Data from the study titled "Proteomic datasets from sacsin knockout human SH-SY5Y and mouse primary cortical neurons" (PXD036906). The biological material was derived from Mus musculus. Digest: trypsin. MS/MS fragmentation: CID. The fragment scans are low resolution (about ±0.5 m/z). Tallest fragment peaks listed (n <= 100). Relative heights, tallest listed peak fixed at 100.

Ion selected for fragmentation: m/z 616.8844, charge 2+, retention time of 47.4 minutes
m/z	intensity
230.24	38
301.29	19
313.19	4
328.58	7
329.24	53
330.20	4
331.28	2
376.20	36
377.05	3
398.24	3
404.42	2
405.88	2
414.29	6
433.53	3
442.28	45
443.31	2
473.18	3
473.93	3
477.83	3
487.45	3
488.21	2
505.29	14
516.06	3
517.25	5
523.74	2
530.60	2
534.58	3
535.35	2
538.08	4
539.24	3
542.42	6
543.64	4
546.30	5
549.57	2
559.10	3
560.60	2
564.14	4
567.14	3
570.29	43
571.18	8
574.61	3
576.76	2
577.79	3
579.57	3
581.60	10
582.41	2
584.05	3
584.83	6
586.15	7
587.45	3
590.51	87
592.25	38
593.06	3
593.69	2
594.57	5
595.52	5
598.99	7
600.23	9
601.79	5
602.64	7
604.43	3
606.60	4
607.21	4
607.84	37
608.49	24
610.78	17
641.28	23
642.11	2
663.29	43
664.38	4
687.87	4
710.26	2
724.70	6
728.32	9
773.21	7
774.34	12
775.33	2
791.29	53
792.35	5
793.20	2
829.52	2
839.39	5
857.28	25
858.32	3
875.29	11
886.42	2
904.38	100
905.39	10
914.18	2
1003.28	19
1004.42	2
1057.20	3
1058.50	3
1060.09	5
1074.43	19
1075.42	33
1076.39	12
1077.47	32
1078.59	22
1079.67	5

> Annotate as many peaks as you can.
y1 at 376.20, y2 at 505.29, y3 at 592.25, y4 at 663.29, y5 at 791.29, y6 at 904.38, b1 at 329.24, b2 at 442.28, b3 at 570.29, b4 at 641.28, b5 at 728.32, b6 at 857.28, y5-NH3 at 774.34, y6-H2O at 886.42, b5-H2O at 710.26, b6-H2O at 839.39, a1 at 301.29, a2 at 414.29, precursor-H2O++ at 607.84, y1 isotope at 377.05, b2 isotope at 443.31, b3 isotope at 571.18, y3 isotope at 593.06, b4 isotope at 642.11, y4 isotope at 664.38, y5-NH3 isotope at 775.33, y5 isotope at 792.35, b6 isotope at 858.32, y6 isotope at 905.39

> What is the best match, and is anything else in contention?
[+229.1629]-VIQASEK[+229.1629], 0.99

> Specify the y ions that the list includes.
y1, y2, y3, y4, y5 and y6.